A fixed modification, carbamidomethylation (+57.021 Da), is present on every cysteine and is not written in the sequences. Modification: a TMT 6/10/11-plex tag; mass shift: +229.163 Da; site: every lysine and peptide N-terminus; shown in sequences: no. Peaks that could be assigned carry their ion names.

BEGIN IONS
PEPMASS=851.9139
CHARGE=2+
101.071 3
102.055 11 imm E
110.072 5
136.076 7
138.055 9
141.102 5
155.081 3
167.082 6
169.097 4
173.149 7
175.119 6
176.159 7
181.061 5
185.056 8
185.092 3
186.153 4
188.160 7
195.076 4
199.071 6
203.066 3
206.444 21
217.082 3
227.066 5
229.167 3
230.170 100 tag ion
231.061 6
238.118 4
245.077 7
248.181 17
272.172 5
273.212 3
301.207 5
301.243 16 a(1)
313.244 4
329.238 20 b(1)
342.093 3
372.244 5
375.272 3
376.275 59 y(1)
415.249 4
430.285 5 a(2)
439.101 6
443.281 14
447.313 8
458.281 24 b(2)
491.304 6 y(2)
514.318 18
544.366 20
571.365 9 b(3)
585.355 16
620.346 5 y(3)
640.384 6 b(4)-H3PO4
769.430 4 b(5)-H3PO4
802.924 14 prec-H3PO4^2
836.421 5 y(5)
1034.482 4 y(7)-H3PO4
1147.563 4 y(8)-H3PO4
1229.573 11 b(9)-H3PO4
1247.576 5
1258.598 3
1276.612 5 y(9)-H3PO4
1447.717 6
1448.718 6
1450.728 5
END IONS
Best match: VELS(+79.97)ESEEDK
Confidence: 0.98
Competing matches: none in contention
Mods: phosphorylation on S4
Monoisotopic mass: 1701.8116 Da
Mass error: +1.0 ppm
Matched intensity: 50%
Backbone bonds with an ion: 7 of 9
From protein: Serine/arginine repetitive matrix protein 1 (SRRM1, Q8IYB3)
Location: 460-469
Organism: Homo sapiens
Precursor neutral mass: 1701.813 Da
Stretches of unproven order: S4-E5, S6-E7

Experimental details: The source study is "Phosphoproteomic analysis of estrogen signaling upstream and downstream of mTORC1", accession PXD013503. The sample was prepared from Homo sapiens. Recorded for this sample: strain: MCF-7; material: cells; mixed conditions: estrogen; estrogen plus rapamycin. The spectra were recorded on Q Exactive.